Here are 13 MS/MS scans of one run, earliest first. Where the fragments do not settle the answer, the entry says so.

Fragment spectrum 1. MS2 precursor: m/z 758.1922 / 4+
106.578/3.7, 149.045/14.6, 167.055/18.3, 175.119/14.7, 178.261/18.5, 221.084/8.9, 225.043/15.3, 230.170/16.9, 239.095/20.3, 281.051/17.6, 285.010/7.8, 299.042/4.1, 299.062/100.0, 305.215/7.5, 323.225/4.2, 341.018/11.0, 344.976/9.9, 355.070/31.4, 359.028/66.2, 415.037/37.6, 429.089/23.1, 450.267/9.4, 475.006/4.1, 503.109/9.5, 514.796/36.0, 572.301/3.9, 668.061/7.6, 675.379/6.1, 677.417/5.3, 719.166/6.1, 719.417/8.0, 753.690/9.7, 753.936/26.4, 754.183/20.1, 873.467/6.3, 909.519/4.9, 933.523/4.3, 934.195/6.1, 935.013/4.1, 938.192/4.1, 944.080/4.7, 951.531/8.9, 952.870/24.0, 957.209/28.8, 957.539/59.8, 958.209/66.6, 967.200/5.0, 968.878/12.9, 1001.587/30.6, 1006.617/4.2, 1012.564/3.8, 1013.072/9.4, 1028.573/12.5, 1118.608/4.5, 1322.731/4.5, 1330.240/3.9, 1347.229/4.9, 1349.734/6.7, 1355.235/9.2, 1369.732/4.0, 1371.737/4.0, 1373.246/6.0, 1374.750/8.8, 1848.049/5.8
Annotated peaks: 175.119 [y1], 305.215 [cleaved tag], 450.267 [y4++], 514.796 [y5++], 572.301 [y6++], 668.061 [b10+++], 675.379 [y11+++], 753.690 [precursor-H2O++++], 753.936 [precursor-NH3++++], 754.183 [precursor-NH3++++ isotope], 944.080 [b9++], 1001.587 [b10++], 1006.617 [b4], 1012.564 [y11++], 1028.573 [y5], 1118.608 [y13++]
Candidates:
* (+304.21)-GK(+304.21)PDVVVK(+304.21)EDEEYK(+304.21)R and a sodium ion in place of a proton (+21.982 Da), position not fixed by the fragments (40%)
Observed mass: 3028.740 Da

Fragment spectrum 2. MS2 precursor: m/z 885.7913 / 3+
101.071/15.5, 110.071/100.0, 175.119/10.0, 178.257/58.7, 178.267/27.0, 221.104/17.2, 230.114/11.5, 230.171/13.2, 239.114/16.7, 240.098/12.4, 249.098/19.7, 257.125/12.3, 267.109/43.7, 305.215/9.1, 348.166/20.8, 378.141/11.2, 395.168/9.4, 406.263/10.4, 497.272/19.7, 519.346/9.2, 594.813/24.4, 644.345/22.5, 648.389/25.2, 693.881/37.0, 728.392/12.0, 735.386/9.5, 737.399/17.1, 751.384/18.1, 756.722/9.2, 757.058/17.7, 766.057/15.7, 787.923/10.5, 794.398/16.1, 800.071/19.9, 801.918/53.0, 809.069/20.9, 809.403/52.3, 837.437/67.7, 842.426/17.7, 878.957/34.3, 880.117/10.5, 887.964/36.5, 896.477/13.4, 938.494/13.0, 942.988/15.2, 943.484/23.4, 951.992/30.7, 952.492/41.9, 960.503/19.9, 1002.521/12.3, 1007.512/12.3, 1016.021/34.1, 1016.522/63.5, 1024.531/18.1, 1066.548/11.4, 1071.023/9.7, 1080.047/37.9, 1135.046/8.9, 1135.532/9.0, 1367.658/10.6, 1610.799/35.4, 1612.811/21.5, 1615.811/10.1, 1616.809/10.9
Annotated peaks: 101.071 [imm(Q)], 110.071 [imm(H)], 230.114 [internal TQ], 239.114 [internal HE-CO], 249.098 [internal HE-H2O], 257.125 [internal QQ], 267.109 [internal HE], 305.215 [cleaved tag], 395.168 [internal QHE], 406.263 [b1], 497.272 [y4], 519.346 [b2], 594.813 [b8++], 644.345 [b9++], 648.389 [b3], 693.881 [b10++], 728.392 [b11-H2O++], 735.386 [y6-H2O], 737.399 [b11++], 801.918 [b12++], 837.437 [b13++], 878.957 [b14-H2O++], 880.117 [precursor-NH3+++], 887.964 [b14++], 942.988 [b15-H2O++], 943.484 [b15-NH3++], 951.992 [b15++], 952.492 [b15++ isotope], 1007.512 [b16-NH3++], 1016.021 [b16++], 1016.522 [b16++ isotope], 1080.047 [b17++]
Candidates:
* (+304.21)-TIETRD(-18.01)GEVVSEATQQQHEVL (35%)
* (+304.21)-TIET(-18.01)RDGEVVSEATQQQHEVL (30%)
* (+304.21)-TIETRDGE(-18.01)VVSEATQQQHEVL (25%)
The fragments leave the site open.
From protein: Desmin (Des, P31001)
Residues: 449-469
Observed mass: 2654.352 Da

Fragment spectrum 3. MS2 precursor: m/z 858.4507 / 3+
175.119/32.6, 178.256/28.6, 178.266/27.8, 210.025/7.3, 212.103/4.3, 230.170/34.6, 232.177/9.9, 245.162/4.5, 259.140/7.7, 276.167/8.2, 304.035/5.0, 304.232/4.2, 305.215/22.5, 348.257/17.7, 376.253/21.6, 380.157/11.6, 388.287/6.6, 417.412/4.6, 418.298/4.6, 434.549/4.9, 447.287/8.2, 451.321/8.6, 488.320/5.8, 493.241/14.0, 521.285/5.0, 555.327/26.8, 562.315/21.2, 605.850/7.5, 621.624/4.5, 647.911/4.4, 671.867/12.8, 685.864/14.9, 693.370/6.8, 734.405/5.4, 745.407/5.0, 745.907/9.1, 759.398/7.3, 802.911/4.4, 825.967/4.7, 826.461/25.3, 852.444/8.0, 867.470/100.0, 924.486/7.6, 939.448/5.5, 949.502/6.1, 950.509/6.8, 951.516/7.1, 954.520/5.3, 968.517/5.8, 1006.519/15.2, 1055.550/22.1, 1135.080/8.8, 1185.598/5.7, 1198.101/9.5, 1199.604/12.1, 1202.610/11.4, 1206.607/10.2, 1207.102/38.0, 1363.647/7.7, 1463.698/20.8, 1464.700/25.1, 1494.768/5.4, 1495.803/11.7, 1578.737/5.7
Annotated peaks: 175.119 [y1], 259.140 [y2-NH3], 276.167 [y2], 305.215 [cleaved tag], 348.257 [a1], 376.253 [b1], 447.287 [b2], 488.320 [y4], 555.327 [b5++], 562.315 [b3], 605.850 [b6++], 685.864 [b7++], 734.405 [internal ADK(+304.21)D], 759.398 [b8++], 802.911 [b9++], 852.444 [precursor-H2O+++], 1006.519 [y15++], 1185.598 [y11-H2O], 1363.647 [y12]
Candidates:
* (+304.21)-AADK(+304.21)DTC(+57.02)FSTEGPN(-17.03)LVTR (35%)
Observed mass: 2572.330 Da

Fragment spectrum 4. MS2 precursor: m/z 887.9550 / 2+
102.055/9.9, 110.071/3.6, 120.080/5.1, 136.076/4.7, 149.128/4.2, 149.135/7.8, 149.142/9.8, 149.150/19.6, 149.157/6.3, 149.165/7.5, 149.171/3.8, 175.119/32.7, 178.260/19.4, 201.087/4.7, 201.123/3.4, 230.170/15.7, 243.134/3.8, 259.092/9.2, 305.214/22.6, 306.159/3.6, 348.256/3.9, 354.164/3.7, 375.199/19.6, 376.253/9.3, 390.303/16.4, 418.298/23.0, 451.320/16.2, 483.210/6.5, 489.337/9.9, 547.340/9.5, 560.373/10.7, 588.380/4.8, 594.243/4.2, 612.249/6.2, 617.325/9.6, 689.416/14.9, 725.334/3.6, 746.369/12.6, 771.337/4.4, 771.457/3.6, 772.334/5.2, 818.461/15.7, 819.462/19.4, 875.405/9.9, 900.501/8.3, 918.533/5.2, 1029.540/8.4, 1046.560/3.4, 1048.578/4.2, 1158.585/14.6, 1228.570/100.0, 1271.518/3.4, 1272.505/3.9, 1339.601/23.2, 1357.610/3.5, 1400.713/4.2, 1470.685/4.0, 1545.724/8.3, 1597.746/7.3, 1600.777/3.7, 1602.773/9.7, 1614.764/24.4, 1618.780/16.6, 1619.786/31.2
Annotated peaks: 102.055 [imm(E)], 175.119 [y1], 201.087 [internal EA], 243.134 [internal LE], 259.092 [internal EE], 305.214 [cleaved tag], 354.164 [internal EE(-18.01)L], 375.199 [y3], 390.303 [a1], 418.298 [b1], 483.210 [internal EE(-18.01)LE], 547.340 [b2], 617.325 [y5], 746.369 [y6], 771.457 [b4], 875.405 [y7], 900.501 [b5], 1029.540 [b6], 1158.585 [b7], 1228.570 [y10], 1339.601 [y11-H2O], 1357.610 [y11], 1400.713 [b9], 1600.777 [b11]
Candidates:
* (+304.21)-IEE(-18.01)LEEEIEAER (40%)
* (+304.21)-IEE(-18.01)LEEELEAER (40%)
The sequence fits with Ile and with Leu.
Observed mass: 1773.895 Da

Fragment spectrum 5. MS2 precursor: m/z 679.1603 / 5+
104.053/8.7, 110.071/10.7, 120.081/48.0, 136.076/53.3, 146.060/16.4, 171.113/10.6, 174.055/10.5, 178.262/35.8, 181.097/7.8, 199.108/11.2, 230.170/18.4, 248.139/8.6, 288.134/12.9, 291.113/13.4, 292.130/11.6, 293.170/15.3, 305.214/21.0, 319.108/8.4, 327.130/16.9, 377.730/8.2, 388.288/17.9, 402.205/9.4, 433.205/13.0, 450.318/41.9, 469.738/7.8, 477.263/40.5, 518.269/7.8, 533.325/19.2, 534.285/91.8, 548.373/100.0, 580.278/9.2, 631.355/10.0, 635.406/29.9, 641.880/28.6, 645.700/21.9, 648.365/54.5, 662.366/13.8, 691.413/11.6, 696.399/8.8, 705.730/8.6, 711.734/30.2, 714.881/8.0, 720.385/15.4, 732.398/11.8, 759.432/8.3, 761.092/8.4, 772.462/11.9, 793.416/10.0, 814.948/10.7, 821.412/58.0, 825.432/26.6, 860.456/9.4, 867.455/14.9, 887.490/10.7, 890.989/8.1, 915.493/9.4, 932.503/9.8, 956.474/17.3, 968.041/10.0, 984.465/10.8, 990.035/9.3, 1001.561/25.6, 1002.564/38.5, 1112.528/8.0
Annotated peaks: 110.071 [imm(H)], 120.081 [imm(F)], 136.076 [imm(Y)], 171.113 [internal PT-CO], 181.097 [internal PT-H2O], 199.108 [internal PT], 288.134 [internal PW(+3.99)], 292.130 [internal YQ], 305.214 [cleaved tag], 377.730 [y4-H2O++], 477.263 [b2], 534.285 [b3], 548.373 [y2], 635.406 [y3], 645.700 [y11+++], 711.734 [y13+++], 772.462 [y4], 793.416 [a5], 821.412 [b5], 887.490 [y5], 956.474 [a6], 968.041 [y11++], 984.465 [b6], 1112.528 [b7]
Candidates:
* (+304.21)-GDGPW(+3.99)YQFPTPEK(+304.21)EFIDHSPK(+304.21) (90%)
Matched intensity: 51%
From protein: NADH dehydrogenase [ubiquinone] 1 beta subcomplex subunit 5, mitochondrial (Ndufb5, Q9CQH3)
Residues: 164-184
Observed mass: 3390.765 Da

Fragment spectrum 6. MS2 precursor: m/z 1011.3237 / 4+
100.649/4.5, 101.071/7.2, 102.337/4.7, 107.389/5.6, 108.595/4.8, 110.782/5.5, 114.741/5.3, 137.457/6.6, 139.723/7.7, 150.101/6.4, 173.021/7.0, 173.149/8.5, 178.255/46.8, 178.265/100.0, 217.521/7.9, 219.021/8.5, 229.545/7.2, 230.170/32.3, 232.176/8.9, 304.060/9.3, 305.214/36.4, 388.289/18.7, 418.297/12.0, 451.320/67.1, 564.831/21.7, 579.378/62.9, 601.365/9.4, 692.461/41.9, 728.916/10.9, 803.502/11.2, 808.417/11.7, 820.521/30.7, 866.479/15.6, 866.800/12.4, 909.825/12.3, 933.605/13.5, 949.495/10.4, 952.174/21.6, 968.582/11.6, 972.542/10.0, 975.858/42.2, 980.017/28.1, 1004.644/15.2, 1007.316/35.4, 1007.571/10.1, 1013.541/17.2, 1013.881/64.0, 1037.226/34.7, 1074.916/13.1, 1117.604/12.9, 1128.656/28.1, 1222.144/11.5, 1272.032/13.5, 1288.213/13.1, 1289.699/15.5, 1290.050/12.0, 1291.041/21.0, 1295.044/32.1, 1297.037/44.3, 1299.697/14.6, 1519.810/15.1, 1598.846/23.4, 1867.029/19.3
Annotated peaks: 101.071 [imm(Q)], 305.214 [cleaved tag], 451.320 [y1], 564.831 [b4++], 579.378 [y2], 692.461 [y3], 728.916 [b7++], 803.502 [y4-NH3], 820.521 [y4], 933.605 [y5], 952.174 [b16+++], 975.858 [b17+++], 1004.644 [y6], 1013.541 [b18+++], 1037.226 [b19+++], 1074.916 [b20+++], 1117.604 [b21+++], 1128.656 [b4], 1288.213 [b14++], 1519.810 [b18++]
Candidates:
* (+304.21)-K(+304.21)EFDISQQNSK(+304.21)IEDEQALALQLQK(+304.21) with a sodium ion in place of a proton (+21.982 Da) (unlocalised) (40%)
Observed mass: 4041.266 Da

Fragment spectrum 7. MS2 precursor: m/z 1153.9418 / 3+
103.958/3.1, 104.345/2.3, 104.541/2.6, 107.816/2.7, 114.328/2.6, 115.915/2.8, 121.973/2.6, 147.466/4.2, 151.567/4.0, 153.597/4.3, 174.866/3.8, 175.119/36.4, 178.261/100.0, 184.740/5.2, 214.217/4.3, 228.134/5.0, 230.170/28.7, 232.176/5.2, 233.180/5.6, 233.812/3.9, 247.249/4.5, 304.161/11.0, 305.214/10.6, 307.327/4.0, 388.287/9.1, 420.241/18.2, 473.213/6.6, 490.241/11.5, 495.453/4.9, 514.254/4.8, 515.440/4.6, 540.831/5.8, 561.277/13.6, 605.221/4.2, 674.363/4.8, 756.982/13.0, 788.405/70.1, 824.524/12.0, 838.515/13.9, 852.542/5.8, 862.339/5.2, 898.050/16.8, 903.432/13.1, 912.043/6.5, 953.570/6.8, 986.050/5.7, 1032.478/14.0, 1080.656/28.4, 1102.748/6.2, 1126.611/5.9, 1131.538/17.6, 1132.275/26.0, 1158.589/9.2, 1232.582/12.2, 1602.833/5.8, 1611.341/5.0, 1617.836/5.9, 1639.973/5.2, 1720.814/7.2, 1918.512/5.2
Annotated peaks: 175.119 [y1], 228.134 [internal NL], 304.161 [y2], 305.214 [cleaved tag], 420.241 [b1], 473.213 [y3-NH3], 490.241 [y3], 540.831 [b4++], 561.277 [y4], 674.363 [y5], 756.982 [b5++], 788.405 [y6], 838.515 [b6++], 852.542 [b2], 903.432 [y7], 912.043 [b7++], 1032.478 [y8], 1080.656 [b4], 1131.538 [y9], 1132.275 [precursor-CH4SO+++], 1232.582 [y10]
Candidates:
* (+304.21)-DK(+304.21)LDK(+304.21)YFM(+15.99)EQTVEDNLAWER with an M+1 precursor (95%)
Matched intensity: 51%
From protein: Myomesin 2 (Myom2, Q14BI5)
Residues: 124-143
Observed mass: 3458.804 Da (M+1 peak)

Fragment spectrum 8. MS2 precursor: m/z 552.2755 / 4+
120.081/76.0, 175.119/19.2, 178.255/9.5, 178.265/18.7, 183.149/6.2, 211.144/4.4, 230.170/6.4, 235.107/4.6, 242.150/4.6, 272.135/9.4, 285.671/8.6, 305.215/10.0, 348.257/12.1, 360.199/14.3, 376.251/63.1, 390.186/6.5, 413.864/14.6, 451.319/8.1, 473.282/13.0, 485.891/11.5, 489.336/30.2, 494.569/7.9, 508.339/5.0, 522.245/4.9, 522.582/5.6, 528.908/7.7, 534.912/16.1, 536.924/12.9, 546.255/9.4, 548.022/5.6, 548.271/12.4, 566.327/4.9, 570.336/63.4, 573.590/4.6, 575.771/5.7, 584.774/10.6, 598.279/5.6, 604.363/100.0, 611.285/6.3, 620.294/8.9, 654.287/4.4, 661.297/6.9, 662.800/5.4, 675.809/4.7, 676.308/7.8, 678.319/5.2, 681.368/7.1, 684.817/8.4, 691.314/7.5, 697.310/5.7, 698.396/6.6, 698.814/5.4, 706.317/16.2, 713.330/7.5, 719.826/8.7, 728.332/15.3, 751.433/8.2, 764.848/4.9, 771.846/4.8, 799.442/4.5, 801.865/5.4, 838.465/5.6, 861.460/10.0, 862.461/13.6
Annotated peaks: none made
Candidates: none found
Observed mass: 2205.073 Da

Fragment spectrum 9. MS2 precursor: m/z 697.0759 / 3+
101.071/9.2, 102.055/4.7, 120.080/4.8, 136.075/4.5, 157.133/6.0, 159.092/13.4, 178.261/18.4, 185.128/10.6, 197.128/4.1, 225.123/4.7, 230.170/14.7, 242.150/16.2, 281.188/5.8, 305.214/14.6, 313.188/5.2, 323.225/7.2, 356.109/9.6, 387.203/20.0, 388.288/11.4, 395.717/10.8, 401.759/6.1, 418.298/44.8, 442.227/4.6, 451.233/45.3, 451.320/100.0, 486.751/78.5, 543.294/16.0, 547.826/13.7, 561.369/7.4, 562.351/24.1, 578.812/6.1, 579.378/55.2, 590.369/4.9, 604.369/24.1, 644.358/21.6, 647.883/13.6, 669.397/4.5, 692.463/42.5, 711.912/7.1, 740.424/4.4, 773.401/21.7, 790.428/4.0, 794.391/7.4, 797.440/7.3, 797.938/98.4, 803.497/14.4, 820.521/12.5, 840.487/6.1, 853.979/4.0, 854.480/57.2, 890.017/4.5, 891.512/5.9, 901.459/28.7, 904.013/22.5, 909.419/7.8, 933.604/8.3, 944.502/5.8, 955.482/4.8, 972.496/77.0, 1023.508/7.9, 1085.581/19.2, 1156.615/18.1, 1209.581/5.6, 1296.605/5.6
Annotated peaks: 101.071 [imm(Q)], 102.055 [imm(E)], 157.133 [internal AL-CO], 185.128 [internal AL], 242.150 [internal LQ], 305.214 [cleaved tag], 313.188 [internal QAL], 356.109 [internal ED(-18.01)E], 418.298 [b1], 442.227 [internal EQAL], 451.320 [y1], 561.369 [y2-H2O], 562.351 [y2-NH3], 579.378 [y2], 644.358 [b3], 692.463 [y3], 773.401 [b4], 803.497 [y4-NH3], 820.521 [y4], 901.459 [b5], 933.604 [y5], 944.502 [a6], 972.496 [b6], 1085.581 [b7], 1156.615 [b8]
Candidates:
* (+304.21)-IED(-18.01)EQALALQLQK(+304.21) (50%)
* (+304.21)-IE(-18.01)DEQALALQLQK(+304.21) (35%)
The fragments leave the site open.
From protein: Myosin-6 (Myh6, Q02566)
Residues: 1096-1108
Observed mass: 2088.206 Da

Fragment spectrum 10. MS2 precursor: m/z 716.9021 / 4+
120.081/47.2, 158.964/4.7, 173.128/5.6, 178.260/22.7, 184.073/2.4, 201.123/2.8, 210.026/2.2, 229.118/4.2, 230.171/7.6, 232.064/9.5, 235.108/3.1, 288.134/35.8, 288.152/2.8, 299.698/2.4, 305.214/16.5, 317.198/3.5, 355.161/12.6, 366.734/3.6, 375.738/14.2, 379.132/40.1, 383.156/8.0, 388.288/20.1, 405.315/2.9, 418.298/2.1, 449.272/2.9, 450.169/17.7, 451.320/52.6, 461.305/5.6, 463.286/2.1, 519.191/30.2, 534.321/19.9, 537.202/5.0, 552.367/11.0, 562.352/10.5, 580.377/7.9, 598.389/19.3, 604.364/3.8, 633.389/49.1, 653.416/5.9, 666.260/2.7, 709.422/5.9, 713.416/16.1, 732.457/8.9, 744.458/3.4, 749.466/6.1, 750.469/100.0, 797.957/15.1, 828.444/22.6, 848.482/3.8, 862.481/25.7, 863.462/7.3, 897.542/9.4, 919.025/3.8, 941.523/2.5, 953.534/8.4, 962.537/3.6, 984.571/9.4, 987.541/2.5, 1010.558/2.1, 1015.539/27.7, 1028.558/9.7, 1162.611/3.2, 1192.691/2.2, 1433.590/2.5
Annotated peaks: 120.081 [imm(F)], 173.128 [internal LS-CO], 201.123 [internal LS], 229.118 [internal LD], 299.698 [y2++], 305.214 [cleaved tag], 383.156 [internal VN(-17.03)GE], 451.320 [y1], 463.286 [b2], 534.321 [b3], 562.352 [internal K(+304.21)E], 580.377 [y2-H2O], 598.389 [y2], 633.389 [b4], 709.422 [internal EFK(+304.21)], 713.416 [y3], 732.457 [b5], 797.957 [b10++], 828.444 [y4], 862.481 [b11++], 919.025 [b12++], 941.523 [y5], 953.534 [b13-H2O++], 962.537 [b13++], 987.541 [a8], 1010.558 [y6-H2O], 1015.539 [b8], 1028.558 [y6], 1162.611 [b9]
Candidates:
* (+304.21)-GTAVVN(-17.03)GEFK(+304.21)ELSLDDFK(+304.21) (70%)
Observed mass: 2863.579 Da

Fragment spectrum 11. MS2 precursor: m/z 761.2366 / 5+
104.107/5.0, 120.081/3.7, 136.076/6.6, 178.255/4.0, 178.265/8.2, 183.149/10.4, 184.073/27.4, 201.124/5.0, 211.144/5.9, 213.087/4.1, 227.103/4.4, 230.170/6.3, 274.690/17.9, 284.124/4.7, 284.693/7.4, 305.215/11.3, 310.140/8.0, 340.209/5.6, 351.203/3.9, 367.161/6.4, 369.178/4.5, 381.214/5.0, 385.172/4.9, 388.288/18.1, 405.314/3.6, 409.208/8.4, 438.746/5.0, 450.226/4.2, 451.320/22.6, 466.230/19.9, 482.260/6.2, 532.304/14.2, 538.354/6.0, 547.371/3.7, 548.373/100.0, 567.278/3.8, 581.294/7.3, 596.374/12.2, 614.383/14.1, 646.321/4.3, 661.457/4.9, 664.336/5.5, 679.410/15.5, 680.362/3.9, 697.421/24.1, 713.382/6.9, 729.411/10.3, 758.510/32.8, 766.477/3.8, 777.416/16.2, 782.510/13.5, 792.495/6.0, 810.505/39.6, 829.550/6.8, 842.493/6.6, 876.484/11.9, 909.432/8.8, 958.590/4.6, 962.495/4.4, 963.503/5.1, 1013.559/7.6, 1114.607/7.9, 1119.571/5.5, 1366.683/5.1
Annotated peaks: 136.076 [imm(Y)], 183.149 [internal LP-CO], 201.124 [internal SL], 211.144 [internal LP], 213.087 [internal DP], 227.103 [internal PE], 274.690 [y2++], 284.124 [internal PEG], 305.215 [cleaved tag], 340.209 [b3-H2O++], 351.203 [internal PPGV], 369.178 [internal PGVD], 385.172 [internal PEGT], 405.314 [a1], 451.320 [y1], 466.230 [internal PPGVD], 548.373 [y2], 567.278 [internal PGVDPT], 596.374 [b2], 661.457 [y3], 679.410 [b3-H2O], 697.421 [b3], 758.510 [y4], 782.510 [a4], 792.495 [b4-H2O], 810.505 [b4], 829.550 [y5], 958.590 [y6]
Candidates:
* K(+304.21)YTLPPGVDPTLVSSSLSPEGTLTVEAPLPK(+304.21) (70%)
* (+304.21)-KYTLPPGVDPTLVSSSLSPEGTLTVEAPLPK(+304.21) (20%)
The fragments leave the site open.
From protein: Heat shock protein beta-1 (Hspb1, P14602)
Residues: 145-175
Observed mass: 3801.147 Da

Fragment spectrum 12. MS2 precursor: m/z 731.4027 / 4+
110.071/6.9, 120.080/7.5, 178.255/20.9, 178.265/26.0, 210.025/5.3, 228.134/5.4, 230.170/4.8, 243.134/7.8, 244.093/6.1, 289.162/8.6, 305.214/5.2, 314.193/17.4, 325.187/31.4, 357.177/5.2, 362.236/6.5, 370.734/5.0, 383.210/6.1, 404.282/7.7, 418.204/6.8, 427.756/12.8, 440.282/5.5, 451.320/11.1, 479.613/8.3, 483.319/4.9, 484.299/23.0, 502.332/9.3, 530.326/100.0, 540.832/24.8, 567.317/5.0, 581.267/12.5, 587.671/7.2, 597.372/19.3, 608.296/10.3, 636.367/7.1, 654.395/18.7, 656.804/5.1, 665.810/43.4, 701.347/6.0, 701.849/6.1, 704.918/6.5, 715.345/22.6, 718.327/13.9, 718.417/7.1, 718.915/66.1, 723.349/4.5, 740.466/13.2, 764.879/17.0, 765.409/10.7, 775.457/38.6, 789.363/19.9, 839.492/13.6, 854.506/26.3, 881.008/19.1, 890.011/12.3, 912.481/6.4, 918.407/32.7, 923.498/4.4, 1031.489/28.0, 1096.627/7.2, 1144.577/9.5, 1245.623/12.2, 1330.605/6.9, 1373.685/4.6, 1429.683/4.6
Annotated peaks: 110.071 [imm(H)], 120.080 [imm(F)], 228.134 [internal LN], 243.134 [internal EL], 244.093 [internal NE], 289.162 [y2], 305.214 [cleaved tag], 357.177 [internal LNE], 404.282 [b1], 418.204 [y3], 483.319 [b3++], 540.832 [b4++], 597.372 [b5++], 654.395 [b6++], 718.327 [y5], 718.915 [b7++], 775.457 [b8++], 789.363 [y6], 839.492 [b9++], 881.008 [b10-H2O++], 890.011 [b10++], 918.407 [y7], 1031.489 [y8], 1144.577 [y9], 1245.623 [y10], 1373.685 [y11]
Candidates:
* (+304.21)-VEK(+304.21)DLNELQTLIEAH(+15.99)FENR (30%)
Observed mass: 2921.582 Da

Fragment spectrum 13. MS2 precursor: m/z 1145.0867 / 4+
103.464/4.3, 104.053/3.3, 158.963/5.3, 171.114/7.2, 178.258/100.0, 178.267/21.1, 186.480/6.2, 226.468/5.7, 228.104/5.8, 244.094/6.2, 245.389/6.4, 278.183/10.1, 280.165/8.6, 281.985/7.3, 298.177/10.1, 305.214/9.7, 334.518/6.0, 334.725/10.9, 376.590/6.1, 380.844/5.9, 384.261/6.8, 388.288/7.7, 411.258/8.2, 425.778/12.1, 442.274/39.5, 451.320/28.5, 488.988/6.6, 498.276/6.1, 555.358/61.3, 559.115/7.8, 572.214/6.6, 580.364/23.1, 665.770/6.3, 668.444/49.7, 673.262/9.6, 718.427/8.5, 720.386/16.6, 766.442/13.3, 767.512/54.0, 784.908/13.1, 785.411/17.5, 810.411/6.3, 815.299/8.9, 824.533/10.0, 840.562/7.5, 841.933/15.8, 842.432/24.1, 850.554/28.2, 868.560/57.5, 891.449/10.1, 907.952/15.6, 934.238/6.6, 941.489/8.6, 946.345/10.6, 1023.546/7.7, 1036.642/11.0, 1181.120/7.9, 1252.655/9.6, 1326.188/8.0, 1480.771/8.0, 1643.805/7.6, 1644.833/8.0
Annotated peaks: 104.053 [imm(M)], 171.114 [internal IG], 244.094 [internal Q(+0.98)N], 278.183 [b2++], 280.165 [internal VTP-H2O], 298.177 [internal VTP], 305.214 [cleaved tag], 334.725 [b3++], 384.261 [b4++], 411.258 [internal IVTP], 425.778 [b5-H2O++], 442.274 [b1], 451.320 [y1], 555.358 [b2], 572.214 [internal PAGC(+57.02)GE], 580.364 [y2], 668.444 [b3], 720.386 [b11++], 766.442 [y3], 767.512 [b4], 784.908 [b12++], 785.411 [b12++ isotope], 840.562 [a5], 841.933 [b13++], 842.432 [b13++ isotope], 850.554 [b5-H2O], 868.560 [b5], 1023.546 [y5], 1036.642 [b7], 1181.120 [y17++], 1252.655 [y7], 1480.771 [y9]
Candidates:
* (+304.21)-HLIVTPAGC(+57.02)GEQ(+0.98)NMIGMTPTVIAVHYLDQTEQWEK(+304.21) with an M+1 precursor (75%)
* (+304.21)-HLIVTPAGC(+57.02)GEQN(+0.98)MIGMTPTVIAVHYLDQTEQWEK(+304.21) with an M+1 precursor (15%)
From protein: Complement C3 (C3, P01027)
Residues: 1002-1036
Observed mass: 4576.318 Da (M+1 peak)

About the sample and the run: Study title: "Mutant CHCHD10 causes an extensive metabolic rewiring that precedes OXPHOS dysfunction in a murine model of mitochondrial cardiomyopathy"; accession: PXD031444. Origin (species): Mus musculus. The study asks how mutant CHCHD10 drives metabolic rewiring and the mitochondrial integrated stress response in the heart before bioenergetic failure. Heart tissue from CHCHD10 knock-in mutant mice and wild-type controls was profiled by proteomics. Experimental condition: material: heart. Cleaved with trypsin. Mass spectrometer: Orbitrap Fusion Lumos. Fragmentation method: HCD.